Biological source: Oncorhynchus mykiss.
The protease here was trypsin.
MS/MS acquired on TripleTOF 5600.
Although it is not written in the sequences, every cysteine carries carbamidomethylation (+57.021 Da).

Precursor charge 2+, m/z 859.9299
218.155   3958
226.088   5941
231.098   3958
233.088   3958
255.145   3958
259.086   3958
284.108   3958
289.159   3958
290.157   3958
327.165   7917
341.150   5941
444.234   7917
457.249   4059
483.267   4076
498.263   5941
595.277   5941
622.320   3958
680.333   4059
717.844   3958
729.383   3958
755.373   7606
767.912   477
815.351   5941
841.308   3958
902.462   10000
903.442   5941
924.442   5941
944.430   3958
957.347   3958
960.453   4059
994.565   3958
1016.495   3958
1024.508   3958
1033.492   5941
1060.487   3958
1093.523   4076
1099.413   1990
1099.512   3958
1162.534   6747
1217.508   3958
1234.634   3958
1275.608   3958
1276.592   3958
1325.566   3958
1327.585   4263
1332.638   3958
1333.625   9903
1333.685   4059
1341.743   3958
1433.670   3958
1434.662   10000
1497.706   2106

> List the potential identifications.
1. SVVTGIEMFHQSLDR (prob. 99%)

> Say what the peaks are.
ion	m/z
y6	755.37
y7	902.46
y8	1033.49
y9	1162.53
y10	1275.61
y11	1332.64
y12	1433.67

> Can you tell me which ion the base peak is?
The peak at m/z 902.462 is assigned to y7, which represents the last 7 residues (FHQSLDR), charge 1+.

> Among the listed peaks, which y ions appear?
y6, y7, y8, y9, y10, y11 and y12.

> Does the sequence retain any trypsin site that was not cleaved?
No, none.